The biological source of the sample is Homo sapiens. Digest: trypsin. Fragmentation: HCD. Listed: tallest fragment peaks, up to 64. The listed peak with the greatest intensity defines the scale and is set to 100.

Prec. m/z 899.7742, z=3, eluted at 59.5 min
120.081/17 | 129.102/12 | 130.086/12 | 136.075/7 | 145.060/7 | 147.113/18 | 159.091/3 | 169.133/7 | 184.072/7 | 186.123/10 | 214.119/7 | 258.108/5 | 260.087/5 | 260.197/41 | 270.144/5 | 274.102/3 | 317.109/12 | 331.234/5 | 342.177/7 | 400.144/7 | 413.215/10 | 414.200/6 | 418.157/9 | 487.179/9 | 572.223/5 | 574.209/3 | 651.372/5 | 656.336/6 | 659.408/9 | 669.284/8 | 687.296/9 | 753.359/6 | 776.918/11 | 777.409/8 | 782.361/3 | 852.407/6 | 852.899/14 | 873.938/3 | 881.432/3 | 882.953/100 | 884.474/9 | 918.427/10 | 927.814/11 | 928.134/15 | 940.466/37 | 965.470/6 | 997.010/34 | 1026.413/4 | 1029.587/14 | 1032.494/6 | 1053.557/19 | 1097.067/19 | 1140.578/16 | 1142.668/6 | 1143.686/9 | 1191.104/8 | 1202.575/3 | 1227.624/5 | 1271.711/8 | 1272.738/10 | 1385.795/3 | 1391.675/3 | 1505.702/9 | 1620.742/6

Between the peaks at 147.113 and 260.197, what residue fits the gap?
The match is leucine or isoleucine (L/I): gap 113.084, residue mass 113.084.

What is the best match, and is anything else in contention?
GSGDTSSLIDPDTSLSELRDIYDLK
P(correct): 99%

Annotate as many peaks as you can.
882.953 y(15)++, 260.197 y(2), 940.466 y(16)++, 997.010 y(17)++, 1097.067 y(19)++, 1053.557 y(18)++, 147.113 y(1), 1140.578 y(20)++, 317.109 b(4), 130.086 y(1)-NH3, 129.102 y(1)-H2O, 776.918 y(13)++, 487.179 b(6)-H2O, 418.157 b(5), 687.296 b(8)-H2O, 1191.104 y(21)++, 145.060 b(2), 400.144 b(5)-H2O, 136.075 Imm-Y, 184.072 b(3)-H2O, 651.372 y(5), 260.087 int. SGD, 274.102 int. GDT, 574.209 b(7)-H2O

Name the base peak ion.
Peak at m/z 882.953, assigned y(15)++: the last 15 residues (PDTSLSELRDIYDLK), charge 2+.